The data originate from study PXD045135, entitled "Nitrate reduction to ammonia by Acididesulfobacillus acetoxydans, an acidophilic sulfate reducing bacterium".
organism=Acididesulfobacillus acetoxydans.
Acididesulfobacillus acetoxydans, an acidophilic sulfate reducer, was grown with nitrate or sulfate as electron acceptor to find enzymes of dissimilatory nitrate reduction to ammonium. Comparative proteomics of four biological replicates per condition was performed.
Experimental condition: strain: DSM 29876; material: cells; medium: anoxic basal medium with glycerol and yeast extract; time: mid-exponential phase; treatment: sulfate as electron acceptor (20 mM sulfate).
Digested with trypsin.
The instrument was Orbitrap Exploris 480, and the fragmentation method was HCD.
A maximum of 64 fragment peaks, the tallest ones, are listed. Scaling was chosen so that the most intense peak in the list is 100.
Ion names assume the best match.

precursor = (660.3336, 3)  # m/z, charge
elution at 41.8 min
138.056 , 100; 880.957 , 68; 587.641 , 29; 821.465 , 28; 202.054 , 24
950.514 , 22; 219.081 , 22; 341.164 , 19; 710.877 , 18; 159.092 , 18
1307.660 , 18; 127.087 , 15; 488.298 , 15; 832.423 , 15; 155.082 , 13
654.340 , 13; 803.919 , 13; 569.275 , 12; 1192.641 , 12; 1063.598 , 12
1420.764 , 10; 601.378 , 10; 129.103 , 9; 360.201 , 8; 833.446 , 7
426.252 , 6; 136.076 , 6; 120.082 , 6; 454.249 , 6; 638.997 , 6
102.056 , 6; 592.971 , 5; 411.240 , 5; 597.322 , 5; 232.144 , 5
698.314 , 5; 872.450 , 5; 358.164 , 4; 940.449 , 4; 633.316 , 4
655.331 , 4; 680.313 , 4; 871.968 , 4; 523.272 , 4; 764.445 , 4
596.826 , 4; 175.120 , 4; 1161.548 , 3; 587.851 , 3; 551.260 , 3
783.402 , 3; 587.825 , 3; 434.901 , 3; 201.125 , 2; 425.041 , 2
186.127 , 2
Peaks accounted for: immonium E (102.056), immonium Y (136.076), b2-CH4SO (155.082), immonium W (159.092), y1 (175.120), b2 (219.081), y2 (232.144), internal PGW (341.164), internal LDE (358.164), y3 (360.201), y7²⁺ (411.240), internal PGWL (454.249), y4 (488.298), internal PGWLD (569.275), y15³⁺ (587.641), y10-H2O²⁺ (587.825), y10²⁺ (596.826), y10²⁺ isotope (597.322), y5 (601.378), p-CH4SO³⁺ (638.997), y11²⁺ (654.340), y12²⁺ (710.877), y6 (764.445), y13²⁺ (803.919), y7 (821.465), y14²⁺ (832.423), y15-H2O²⁺ (871.968), y15-NH3²⁺ (872.450), y15²⁺ (880.957), y8 (950.514), y9 (1063.598), y10 (1192.641), y11 (1307.660), y12 (1420.764)
ID: AM(+15.99)PGWLDELEGYIKQGR
Conf.: firm, 99%
Alternatives: -
Elemental formula: C88H135N23O27S; Monoisotopic mass: 1977.9618 Da; Share of listed intensity explained: 67%; Bond coverage: 15 of 16; Protein: Ferredoxin hydrogenase (DEACI_0833, A0A8S0WWC6); Residues: 390-406